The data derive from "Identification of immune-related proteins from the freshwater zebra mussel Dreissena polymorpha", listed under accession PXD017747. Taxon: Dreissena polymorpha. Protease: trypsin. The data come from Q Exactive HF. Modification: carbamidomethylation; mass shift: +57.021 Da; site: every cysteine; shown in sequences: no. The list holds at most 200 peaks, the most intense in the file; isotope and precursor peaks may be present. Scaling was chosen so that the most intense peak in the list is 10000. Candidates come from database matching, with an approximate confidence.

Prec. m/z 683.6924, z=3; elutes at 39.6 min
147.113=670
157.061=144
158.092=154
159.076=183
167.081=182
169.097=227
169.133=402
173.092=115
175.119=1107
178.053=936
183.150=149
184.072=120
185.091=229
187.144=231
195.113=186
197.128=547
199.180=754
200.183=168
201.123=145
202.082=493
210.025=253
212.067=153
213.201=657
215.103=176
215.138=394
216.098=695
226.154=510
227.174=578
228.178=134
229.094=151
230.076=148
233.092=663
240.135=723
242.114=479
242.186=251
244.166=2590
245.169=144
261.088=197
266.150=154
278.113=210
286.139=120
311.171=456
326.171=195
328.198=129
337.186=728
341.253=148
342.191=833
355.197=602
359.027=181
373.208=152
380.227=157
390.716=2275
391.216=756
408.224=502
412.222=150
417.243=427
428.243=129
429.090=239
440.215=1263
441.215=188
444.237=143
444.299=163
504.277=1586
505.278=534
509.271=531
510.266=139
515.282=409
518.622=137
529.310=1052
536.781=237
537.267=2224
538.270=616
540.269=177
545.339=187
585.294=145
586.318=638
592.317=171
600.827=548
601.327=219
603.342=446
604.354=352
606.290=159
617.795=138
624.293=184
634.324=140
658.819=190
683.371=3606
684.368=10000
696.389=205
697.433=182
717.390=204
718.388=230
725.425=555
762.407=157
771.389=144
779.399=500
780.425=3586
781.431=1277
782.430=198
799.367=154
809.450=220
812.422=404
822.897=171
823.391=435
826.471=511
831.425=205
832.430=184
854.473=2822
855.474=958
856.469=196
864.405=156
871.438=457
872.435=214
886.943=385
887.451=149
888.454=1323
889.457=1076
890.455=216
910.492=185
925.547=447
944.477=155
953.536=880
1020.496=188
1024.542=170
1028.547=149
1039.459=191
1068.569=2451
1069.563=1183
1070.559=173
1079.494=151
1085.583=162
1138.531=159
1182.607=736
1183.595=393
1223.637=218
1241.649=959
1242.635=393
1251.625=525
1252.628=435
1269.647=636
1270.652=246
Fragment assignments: y1 +K (147.113) | y2 +P (244.166) | y5 +AAE (515.282) | y6 +A (586.318) | y7++ +P (342.191) | y8 +P (780.425) | y8++ (390.716) | b2 +GT (159.076) | b4 +TL (373.208) | b5 +R (529.310) | b7 +PV (725.425) | b8 +E (854.473) | b9 +V (953.536) | b10 +D (1068.569) | b11 +N (1182.607) | b12 +S (1269.647) | y2-H2O (226.154) | y8-H2O (762.407) | y11-NH3 (1079.494) | b3-H2O (242.114) | b4-H2O (355.197) | b12-H2O (1251.625) | a7 (697.433) | a9 (925.547) | a12 (1241.649) | SP-H2O internal (167.081) | PA internal (169.097) | PV-CO internal (169.133) | NS-H2O internal (184.072) | SP internal (185.091) | TL-CO internal (187.144) | PP internal (195.113) | PV internal (197.128) | NS internal (202.082) | VD internal (215.103) | TL internal (215.138) | DN internal (230.076) | PAA internal (240.135) | PPA internal (266.150) | PAAA internal (311.171) | PVE internal (326.171) | PPAA internal (337.186) | PPAAA internal (408.224) | PAAAE internal (440.215) | PPAAAE internal (537.267) | PVEVD internal (540.269) | y2 isotope (245.169) | y8++ isotope (391.216) | PAAAE internal isotope (441.215) | PPAAAE internal isotope (538.270) | y8 isotope (781.431) | y8 2nd isotope (782.430) | b8 isotope (855.474) | b10 isotope (1069.563) | b10 2nd isotope (1070.559) | b12-H2O isotope (1252.628) | b12 isotope (1270.652)
Peptide: GTTLRPVEVDNSPPAAAEPK
Estimated probability: 99%
Other possibilities: none in contention
Monoisotopic mass: 2048.0538 Da; Share of listed intensity explained: 51%; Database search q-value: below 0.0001; Source protein: Neural Wiskott-Aldrich syndrome protein (DPMN_016775, A0A9D4S7H5); Position in protein: 443-462; Neutral mass: 2048.055 Da